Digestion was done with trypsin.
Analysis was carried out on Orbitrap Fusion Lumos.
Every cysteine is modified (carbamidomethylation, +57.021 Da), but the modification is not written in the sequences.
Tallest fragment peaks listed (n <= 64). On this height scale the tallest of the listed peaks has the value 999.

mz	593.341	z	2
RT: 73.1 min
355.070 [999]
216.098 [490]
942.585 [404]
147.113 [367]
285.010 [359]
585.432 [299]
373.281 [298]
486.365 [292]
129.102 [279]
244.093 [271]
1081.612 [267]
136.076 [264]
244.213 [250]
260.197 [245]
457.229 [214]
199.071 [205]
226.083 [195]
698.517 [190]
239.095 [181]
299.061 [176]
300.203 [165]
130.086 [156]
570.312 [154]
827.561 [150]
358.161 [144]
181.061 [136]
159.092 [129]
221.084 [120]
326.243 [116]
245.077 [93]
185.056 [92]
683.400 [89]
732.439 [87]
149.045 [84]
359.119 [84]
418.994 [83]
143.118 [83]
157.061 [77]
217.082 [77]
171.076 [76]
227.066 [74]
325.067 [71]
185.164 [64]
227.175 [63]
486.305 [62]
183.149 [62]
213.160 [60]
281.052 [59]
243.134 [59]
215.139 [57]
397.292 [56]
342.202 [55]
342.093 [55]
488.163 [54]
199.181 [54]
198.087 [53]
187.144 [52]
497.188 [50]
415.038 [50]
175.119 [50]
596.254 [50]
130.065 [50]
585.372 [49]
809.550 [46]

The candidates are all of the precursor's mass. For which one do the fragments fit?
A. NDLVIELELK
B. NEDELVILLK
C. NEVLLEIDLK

NEDELVILLK, option B.

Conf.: very strong, 99%
Interpreted peaks: y1-H2O 129.102, y1-NH3 130.086, y1 147.113, a2 216.098, b2-H2O 226.083, b2-NH3 227.066, b2 244.093, y2 260.197, internal LVI 326.243, b3-NH3 342.093, internal ELV 342.202, internal DEL 358.161, b3 359.119, y3 373.281, internal DELV 457.229, y4 486.365, b4 488.163, y5 585.432, y6 698.517, y7-H2O 809.550, y7 827.561, y8 942.585